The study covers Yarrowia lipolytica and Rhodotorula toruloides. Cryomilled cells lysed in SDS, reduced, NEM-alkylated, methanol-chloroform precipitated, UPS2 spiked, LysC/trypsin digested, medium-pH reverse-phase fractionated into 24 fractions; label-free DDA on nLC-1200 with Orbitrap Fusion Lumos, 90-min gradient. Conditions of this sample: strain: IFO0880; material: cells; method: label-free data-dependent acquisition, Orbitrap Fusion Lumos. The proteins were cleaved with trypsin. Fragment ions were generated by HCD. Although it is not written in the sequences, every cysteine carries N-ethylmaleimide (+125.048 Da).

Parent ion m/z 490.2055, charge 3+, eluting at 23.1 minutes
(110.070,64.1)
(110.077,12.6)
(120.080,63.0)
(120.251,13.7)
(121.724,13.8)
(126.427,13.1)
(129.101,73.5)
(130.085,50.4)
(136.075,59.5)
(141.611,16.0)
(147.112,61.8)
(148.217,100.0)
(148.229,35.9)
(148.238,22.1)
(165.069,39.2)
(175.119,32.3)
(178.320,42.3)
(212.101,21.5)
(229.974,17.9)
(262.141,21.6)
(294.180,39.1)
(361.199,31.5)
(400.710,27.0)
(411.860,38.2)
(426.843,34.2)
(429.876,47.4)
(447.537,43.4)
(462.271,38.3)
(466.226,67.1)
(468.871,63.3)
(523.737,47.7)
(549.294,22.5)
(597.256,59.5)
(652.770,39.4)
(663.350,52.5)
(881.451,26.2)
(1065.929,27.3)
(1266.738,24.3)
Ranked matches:
- M(+15.99)QM(+15.99)DMHNSPAFK (fairly high)
Mods: oxidation on M1 and oxidation on M3
Calculated mass: 1467.5945 Da
Matched intensity: 53%
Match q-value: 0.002
Measured neutral mass: 1467.595 Da
Identified fragments:
(110.070,64.1) immonium H
(110.077,12.6) ?
(120.080,63.0) immonium F
(120.251,13.7) ?
(121.724,13.8) ?
(126.427,13.1) ?
(129.101,73.5) y1-H2O
(130.085,50.4) y1-NH3
(136.075,59.5) ?
(141.611,16.0) ?
(147.112,61.8) y1
(148.217,100.0) ?
(148.229,35.9) ?
(148.238,22.1) ?
(165.069,39.2) ?
(175.119,32.3) ?
(178.320,42.3) ?
(212.101,21.5) b2-CH4SO
(229.974,17.9) ?
(262.141,21.6) ?
(294.180,39.1) y2
(361.199,31.5) ?
(400.710,27.0) y7^2
(411.860,38.2) ?
(426.843,34.2) ?
(429.876,47.4) ?
(447.537,43.4) ?
(462.271,38.3) y4
(466.226,67.1) y8^2
(468.871,63.3) precursor-CH4SO^3
(523.737,47.7) y9^2
(549.294,22.5) y5
(597.256,59.5) y10^2
(652.770,39.4) y11-NH3^2
(663.350,52.5) y6
(881.451,26.2) ?
(1065.929,27.3) ?
(1266.738,24.3) ?